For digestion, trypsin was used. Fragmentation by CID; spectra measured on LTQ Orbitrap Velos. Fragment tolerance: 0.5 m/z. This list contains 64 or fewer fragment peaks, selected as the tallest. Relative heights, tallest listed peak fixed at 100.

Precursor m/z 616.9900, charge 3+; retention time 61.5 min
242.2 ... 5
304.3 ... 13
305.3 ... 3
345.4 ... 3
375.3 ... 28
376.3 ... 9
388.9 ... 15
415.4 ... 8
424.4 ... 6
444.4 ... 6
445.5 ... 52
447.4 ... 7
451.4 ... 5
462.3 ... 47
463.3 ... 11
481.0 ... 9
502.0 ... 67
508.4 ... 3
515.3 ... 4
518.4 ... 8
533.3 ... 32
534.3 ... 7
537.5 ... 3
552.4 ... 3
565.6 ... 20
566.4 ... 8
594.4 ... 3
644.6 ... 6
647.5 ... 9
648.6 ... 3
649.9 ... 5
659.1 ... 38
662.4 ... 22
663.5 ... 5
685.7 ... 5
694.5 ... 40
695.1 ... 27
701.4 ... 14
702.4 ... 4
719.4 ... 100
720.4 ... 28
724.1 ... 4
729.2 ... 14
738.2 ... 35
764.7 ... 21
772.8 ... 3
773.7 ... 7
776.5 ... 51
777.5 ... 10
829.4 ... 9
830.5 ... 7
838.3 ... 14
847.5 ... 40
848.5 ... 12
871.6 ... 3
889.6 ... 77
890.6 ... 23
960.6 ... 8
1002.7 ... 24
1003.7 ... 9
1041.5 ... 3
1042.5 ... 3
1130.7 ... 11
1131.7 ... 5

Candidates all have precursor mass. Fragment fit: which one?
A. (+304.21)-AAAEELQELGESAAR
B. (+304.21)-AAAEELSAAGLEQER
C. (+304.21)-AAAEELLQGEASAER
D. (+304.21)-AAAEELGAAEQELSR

The answer is C. Ion matches (b and y): 11 for A, 11 for B, 20 for C and 11 for D.

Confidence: 99%
Interpreted peaks:
- y2, 304.3
- y3, 375.3
- b5 2+, 388.9
- y8-H2O 2+, 415.4
- y8 2+, 424.4
- b6 2+, 445.5
- b2, 447.4
- y4, 462.3
- y4 isotope, 463.3
- y9 2+, 481.0
- b7 2+, 502.0
- y5-H2O, 515.3
- b3, 518.4
- y5, 533.3
- y5 isotope, 534.3
- y10 2+, 537.5
- b9 2+, 594.4
- b4, 647.5
- b4 isotope, 648.6
- b10-H2O 2+, 649.9
- b10 2+, 659.1
- y6, 662.4
- y6 isotope, 663.5
- b11 2+, 694.5
- y7, 719.4
- y7 isotope, 720.4
- b12-H2O 2+ or y14-NH3 2+, 729.2
- b12 2+, 738.2
- b13-H2O 2+, 764.7
- b13 2+, 773.7
- b5, 776.5
- b5 isotope, 777.5
- b14 2+, 838.3
- y8, 847.5
- y8 isotope, 848.5
- b6-H2O, 871.6
- b6, 889.6
- b6 isotope, 890.6
- y9, 960.6
- b7, 1002.7
- b7 isotope, 1003.7
- b8, 1130.7
- b8 isotope, 1131.7